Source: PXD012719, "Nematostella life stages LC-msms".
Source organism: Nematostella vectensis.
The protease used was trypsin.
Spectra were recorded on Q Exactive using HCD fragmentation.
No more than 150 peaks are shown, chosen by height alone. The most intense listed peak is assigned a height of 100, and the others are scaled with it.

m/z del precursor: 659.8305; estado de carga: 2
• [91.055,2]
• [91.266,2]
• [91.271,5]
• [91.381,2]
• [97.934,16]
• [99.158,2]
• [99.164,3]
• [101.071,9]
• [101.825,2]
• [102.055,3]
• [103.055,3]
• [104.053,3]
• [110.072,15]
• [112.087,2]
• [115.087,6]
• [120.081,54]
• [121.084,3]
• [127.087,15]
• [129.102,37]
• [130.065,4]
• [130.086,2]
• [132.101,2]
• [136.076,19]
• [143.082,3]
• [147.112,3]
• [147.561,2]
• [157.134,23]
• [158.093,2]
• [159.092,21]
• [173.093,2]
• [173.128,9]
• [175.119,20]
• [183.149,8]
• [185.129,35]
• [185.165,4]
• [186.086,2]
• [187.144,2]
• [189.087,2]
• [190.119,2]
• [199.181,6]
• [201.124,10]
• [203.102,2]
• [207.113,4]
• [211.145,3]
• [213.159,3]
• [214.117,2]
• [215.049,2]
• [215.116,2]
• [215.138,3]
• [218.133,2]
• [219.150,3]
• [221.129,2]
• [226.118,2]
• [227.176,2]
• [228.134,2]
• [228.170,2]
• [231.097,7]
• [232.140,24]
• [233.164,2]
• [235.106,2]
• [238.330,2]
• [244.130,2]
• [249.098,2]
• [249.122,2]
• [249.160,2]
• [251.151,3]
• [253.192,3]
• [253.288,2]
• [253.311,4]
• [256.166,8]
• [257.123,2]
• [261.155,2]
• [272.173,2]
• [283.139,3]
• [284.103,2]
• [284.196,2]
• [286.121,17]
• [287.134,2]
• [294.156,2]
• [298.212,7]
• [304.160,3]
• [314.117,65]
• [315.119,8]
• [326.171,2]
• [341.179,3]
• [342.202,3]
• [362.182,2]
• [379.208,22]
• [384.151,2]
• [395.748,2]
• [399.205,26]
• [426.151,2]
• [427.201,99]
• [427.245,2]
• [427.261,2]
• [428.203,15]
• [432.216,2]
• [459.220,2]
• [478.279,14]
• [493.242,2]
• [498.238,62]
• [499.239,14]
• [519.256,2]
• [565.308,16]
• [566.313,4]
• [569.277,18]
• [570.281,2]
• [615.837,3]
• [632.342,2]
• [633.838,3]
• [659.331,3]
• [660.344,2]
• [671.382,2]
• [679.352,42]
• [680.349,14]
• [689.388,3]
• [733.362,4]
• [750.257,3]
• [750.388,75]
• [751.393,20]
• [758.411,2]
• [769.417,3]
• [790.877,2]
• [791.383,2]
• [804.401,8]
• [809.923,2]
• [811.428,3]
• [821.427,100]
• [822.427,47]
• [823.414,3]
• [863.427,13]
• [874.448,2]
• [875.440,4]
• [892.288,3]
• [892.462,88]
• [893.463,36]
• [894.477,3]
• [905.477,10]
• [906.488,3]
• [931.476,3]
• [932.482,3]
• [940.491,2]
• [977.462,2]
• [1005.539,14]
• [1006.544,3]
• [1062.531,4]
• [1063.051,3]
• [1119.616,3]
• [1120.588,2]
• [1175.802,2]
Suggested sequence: C[+39.9949]AVLAAANSVFGR
ID confidence: 0.70
Peak labels: 821.427 = y8, 427.201 = b4, 892.462 = y9, 750.388 = y7, 314.117 = b3, 498.238 = b5, 120.081 = imm(F), 822.427 = y8 M+1, 679.352 = y6, 893.463 = y9 M+1, 185.129 = int(LA), 399.205 = a4, 232.140 = y2, 157.134 = int(LA-CO), 379.208 = y3, 175.119 = y1, 751.393 = y7 M+1, 569.277 = b6, 286.121 = a3, 565.308 = y5, 428.203 = b4 M+1, 499.239 = b5 M+1, 1005.539 = y10, 680.349 = y6 M+1, 478.279 = y4, 804.401 = y8-NH3, 315.119 = b3 M+1, 256.166 = int(LAA), 115.087 = int(AA-CO), 875.440 = y9-NH3, 733.362 = y7-NH3, 185.165 = int(VL-CO), 566.313 = y5 M+1, 121.084 = imm(F) M+1, 213.159 = int(VL), 1006.544 = y10 M+1, 143.082 = int(AA), 874.448 = y9-H2O, 362.182 = y3-NH3, 570.281 = b6 M+1, 284.196 = int(AVL), 215.116 = y2-NH3, 186.086 = int(AN), 257.123 = int(AAN), 214.117 = int(AAA), 112.087 = imm(R-NH3), 215.049 = b2, 158.093 = y1-NH3